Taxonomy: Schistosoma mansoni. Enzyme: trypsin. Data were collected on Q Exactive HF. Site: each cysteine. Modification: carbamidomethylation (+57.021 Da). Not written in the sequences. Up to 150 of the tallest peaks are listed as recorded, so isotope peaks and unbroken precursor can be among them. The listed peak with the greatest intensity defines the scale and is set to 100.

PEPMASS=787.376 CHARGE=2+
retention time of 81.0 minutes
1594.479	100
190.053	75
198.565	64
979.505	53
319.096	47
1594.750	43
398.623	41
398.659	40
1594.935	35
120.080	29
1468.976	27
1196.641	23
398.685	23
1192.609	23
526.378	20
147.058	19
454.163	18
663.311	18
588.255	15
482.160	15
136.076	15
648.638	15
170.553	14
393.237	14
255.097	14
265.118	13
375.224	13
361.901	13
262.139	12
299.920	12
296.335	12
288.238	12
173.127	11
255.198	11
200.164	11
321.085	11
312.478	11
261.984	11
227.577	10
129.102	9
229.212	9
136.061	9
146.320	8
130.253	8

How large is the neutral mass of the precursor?
Taking the proton mass 1.00728 off the m/z and then multiplying by 2 gives 1572.737 Da.

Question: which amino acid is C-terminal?
Residue: lysine (K).

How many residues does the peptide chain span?
The peptide has 12 residues.

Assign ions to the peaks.
y2	262.139
y3	375.224
y8	979.505
b1	190.053
b2	319.096
b3	482.160
y1-H2O	129.102
b2-CH4SO	255.097
a3	454.163
F immonium	120.080
Y immonium	136.076

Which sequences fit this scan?
[Acetyl]-M[Oxidation]EYLEQFTVIDK, 99%

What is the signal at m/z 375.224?
m/z 375.224 is due to y3, that is, the last 3 residues (IDK), charge 1+.